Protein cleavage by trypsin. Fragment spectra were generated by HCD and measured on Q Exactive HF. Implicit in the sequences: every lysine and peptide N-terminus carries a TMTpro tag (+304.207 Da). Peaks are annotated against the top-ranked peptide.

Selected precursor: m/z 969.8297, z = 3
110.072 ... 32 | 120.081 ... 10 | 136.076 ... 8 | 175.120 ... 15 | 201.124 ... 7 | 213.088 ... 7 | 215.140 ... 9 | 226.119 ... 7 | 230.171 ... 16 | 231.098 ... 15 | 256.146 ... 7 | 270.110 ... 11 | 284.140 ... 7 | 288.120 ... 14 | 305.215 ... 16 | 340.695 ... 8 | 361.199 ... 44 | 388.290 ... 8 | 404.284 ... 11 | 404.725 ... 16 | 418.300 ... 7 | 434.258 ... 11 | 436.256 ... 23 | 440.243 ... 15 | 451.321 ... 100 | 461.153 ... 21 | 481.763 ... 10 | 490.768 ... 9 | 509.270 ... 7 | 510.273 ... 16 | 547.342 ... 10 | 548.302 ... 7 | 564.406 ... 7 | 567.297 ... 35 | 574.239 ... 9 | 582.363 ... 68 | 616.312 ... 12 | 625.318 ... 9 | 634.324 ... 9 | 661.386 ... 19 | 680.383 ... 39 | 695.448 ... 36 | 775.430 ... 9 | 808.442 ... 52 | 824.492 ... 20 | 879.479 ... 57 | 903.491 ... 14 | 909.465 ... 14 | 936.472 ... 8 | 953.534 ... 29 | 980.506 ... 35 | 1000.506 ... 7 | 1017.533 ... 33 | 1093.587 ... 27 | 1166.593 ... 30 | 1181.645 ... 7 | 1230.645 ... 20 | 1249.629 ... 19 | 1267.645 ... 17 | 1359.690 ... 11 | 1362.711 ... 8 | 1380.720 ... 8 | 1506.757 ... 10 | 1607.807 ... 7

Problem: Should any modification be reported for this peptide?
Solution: No, none.

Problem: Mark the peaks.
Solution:
ion	m/z
Imm-H	110.07
Imm-F	120.08
y1	175.12
cleaved tag	305.22
b1	434.26
b2	547.34
b3	661.39
b4	775.43
b5	903.49
y8	909.47
y9	980.51
b6-NH3	1000.51
b6	1017.53
y10	1093.59
y11	1230.65
y12	1359.69
y13	1506.76
y14	1607.81

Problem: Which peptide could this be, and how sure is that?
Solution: ELNNQNPWTFEHIATANMFGIR
Confidence: 99%
Other candidates: nothing close
Likely co-fragmented peptide: MMLQATGETITEDDIEELMK, 3+, precursor 969.50. Ions: y1 451.32, b2 567.30, y2 582.36, b3 680.38, y3 695.45, b4 808.44, y4 824.49, b5 879.48, y5 953.53, b8 1166.59, y7 1181.65, b9 1267.65, b10 1380.72